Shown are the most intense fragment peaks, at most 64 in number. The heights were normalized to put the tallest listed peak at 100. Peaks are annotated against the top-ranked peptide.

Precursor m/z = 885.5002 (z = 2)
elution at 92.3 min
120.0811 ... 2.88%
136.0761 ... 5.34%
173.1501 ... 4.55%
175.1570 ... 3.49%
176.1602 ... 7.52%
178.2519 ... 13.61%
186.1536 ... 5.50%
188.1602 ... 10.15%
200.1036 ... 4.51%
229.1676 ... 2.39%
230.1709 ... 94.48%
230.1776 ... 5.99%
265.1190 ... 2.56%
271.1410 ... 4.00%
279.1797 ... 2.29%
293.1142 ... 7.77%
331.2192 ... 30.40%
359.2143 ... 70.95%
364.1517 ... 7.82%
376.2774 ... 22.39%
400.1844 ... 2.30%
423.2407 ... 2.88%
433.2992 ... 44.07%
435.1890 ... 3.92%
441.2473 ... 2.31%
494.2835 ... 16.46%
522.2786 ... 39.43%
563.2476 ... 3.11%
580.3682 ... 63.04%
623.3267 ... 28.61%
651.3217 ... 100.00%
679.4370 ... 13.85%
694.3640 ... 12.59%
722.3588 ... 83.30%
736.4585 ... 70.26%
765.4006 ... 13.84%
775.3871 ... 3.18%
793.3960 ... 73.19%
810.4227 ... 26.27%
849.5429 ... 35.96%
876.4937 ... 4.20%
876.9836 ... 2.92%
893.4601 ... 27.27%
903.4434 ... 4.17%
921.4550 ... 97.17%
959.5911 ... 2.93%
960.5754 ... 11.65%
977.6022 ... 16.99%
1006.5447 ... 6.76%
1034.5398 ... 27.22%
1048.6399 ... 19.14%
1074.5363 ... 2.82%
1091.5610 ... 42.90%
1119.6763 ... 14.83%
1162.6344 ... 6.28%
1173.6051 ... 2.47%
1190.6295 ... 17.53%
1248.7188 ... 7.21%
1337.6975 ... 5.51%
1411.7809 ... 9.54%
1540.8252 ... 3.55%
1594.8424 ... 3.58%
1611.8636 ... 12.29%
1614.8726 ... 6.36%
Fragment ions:
ion	m/z
b3	651.3217
b6	921.4550
intact tag	230.1709
b4	722.3588
b5	793.3960
b1	359.2143
y5	736.4585
y3	580.3682
y2	433.2992
b8	1091.5610
b2	522.2786
y6	849.5429
a1	331.2192
a3	623.3267
a6	893.4601
b7	1034.5398
y1	376.2774
y8	1048.6399
b9	1190.6295
y7	977.6022
a2	494.2835
y9	1119.6763
y4	679.4370
a5	765.4006
a4	694.3640
y7-NH3	960.5754
y11	1411.7809
int. YEA	364.1517
int. YE	293.1142
y10	1248.7188
a7	1006.5447
a9	1162.6344
b10	1337.6975
immonium Y	136.0761
int. AQ	200.1036
prec-H2O 2+	876.4937
b6-H2O	903.4434
int. AAQ	271.1410
int. YEAA	435.1890
b5-H2O	775.3871
prec-NH3 2+	876.9836
immonium F	120.0811
b8-NH3	1074.5363
int. YE-CO	265.1190
b9-NH3	1173.6051
int. EAAQ	400.1844
Ranking:
  (tmt)-EYEAAQIGVFGK(tmt), 99%
Error: +5.3 ppm; Intensity explained: 91%; Backbone bonds with an ion: 11 of 11; Stretches of unproven order: none

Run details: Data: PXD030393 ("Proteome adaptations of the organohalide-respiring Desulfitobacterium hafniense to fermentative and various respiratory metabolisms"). The sample originates from Desulfitobacterium hafniense DCB-2. Recorded for this sample: strain: DCB-2; material: cells; extract: OFF-Gel peptide fraction; fraction: 02. Cleavage enzyme: trypsin. The spectra come from Orbitrap Fusion Lumos, and fragmentation was by HCD.